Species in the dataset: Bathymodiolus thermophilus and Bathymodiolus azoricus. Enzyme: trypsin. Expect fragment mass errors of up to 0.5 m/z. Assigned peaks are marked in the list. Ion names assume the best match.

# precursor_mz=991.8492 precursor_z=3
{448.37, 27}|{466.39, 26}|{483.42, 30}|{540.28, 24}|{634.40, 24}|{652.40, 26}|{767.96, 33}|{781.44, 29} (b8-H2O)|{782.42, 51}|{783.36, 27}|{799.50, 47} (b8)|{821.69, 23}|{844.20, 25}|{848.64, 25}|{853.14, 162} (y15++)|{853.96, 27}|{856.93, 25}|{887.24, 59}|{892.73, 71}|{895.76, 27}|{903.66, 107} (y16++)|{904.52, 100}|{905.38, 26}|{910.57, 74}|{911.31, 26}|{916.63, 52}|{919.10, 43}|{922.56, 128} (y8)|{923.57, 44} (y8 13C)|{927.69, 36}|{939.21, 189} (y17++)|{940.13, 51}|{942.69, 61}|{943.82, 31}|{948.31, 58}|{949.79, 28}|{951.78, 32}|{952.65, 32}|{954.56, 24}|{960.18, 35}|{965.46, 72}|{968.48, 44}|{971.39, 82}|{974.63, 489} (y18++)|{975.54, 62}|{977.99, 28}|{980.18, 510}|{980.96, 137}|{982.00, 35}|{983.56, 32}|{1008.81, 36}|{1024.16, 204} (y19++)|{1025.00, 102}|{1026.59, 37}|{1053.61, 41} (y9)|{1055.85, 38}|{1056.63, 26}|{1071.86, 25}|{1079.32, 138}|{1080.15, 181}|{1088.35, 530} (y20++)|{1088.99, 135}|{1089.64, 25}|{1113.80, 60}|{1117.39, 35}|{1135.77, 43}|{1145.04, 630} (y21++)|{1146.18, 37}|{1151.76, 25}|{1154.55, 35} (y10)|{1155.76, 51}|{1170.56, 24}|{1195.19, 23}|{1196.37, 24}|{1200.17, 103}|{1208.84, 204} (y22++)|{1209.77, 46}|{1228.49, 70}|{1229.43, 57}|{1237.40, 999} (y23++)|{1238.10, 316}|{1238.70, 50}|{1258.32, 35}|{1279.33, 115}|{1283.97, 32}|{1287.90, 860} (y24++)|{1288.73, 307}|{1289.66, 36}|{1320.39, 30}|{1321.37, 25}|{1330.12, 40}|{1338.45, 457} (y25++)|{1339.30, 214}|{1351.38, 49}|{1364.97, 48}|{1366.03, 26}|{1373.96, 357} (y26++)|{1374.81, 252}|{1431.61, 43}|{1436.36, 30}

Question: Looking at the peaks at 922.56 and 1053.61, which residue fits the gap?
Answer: The spacing comes out at 131.05. That corresponds to methionine (M), residue mass 131.04.

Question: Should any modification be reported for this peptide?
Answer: The answer is no.

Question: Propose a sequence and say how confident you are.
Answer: INATTGQIQVAATGLNHETMPSYTLTIK
Assignment confidence: firm, 99%

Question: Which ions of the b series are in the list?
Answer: b8.